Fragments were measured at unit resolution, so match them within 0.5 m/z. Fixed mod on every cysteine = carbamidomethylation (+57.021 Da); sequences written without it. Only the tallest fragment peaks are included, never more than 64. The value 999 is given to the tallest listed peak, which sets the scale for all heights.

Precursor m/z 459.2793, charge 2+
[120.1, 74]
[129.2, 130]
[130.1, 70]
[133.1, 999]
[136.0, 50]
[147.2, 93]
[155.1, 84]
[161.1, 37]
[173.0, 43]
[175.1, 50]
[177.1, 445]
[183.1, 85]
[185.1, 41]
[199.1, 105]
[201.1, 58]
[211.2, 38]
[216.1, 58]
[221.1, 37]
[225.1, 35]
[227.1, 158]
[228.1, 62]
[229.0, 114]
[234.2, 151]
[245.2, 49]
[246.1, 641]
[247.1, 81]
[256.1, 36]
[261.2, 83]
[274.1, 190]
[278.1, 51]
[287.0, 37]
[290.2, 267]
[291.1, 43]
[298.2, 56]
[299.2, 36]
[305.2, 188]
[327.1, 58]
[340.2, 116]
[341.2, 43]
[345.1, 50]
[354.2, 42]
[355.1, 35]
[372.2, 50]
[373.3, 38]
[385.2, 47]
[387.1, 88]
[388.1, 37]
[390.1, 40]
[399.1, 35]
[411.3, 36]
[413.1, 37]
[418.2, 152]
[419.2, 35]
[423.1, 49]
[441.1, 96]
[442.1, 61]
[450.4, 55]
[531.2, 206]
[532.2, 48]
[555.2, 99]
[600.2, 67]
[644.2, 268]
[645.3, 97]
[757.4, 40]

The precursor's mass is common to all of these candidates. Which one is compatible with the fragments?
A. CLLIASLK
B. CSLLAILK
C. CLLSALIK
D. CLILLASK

Option D. The number of matched b and y ions is 7 for A, 3 for B, 7 for C and 9 for D.

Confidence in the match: 99%
Annotation: a1 133.1, a2 246.1, y6 644.2, y5 531.2, b2 274.1, y3 305.2, y4 418.2, y2 234.2, y1-H2O 129.2, y6 iso1 645.3, y1 147.2, b3 387.1, y2-H2O 216.1, y5 iso1 532.2, y7 757.4, b2-H2O 256.1, y4 iso1 419.2